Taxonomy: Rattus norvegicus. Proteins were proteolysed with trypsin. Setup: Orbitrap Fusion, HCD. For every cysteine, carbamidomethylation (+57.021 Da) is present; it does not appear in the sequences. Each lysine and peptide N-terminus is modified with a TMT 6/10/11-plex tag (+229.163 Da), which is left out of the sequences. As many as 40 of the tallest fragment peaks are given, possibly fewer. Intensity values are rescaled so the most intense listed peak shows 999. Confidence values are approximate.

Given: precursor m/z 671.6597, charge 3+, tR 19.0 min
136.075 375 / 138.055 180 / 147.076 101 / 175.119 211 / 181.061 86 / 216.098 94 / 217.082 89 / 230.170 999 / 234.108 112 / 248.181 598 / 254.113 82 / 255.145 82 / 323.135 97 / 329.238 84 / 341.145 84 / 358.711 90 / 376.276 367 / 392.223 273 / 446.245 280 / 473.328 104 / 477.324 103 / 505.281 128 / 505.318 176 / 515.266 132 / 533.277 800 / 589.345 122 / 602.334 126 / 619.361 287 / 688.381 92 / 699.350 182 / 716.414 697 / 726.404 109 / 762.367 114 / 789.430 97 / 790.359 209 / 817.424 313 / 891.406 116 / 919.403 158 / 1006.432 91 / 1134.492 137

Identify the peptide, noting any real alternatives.
SESPCESQYPNEK (0.99)

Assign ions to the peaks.
  230.17 cleaved tag
  533.28 b3
  716.41 y4
  136.08 imm. Y
  376.28 y1
  619.36 y3
  446.25 b2
  790.36 b5
  505.32 y2
  919.40 b6
  1134.49 b8
  515.27 b3-H2O
  505.28 a3
  602.33 y3-NH3
  891.41 a6
  762.37 a5
  323.14 int PNE-H2O
  216.10 int SQ
  1006.43 b7
  358.71 y4²⁺
  217.08 int ES
  341.15 int PNE

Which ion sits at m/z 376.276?
Identity of m/z 376.276: y1 - the last residue (K), charge 1+.

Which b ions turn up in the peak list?
b2, b3, b5, b6, b7 and b8.

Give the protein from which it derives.
THO complex subunit 2 (Thoc2, A0A0G2K8V3), residues 1541 to 1553; the same sequence is also encoded elsewhere (other genes: 1).

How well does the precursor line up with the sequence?
Error +0.5 ppm vs. calculated m/z 671.6594.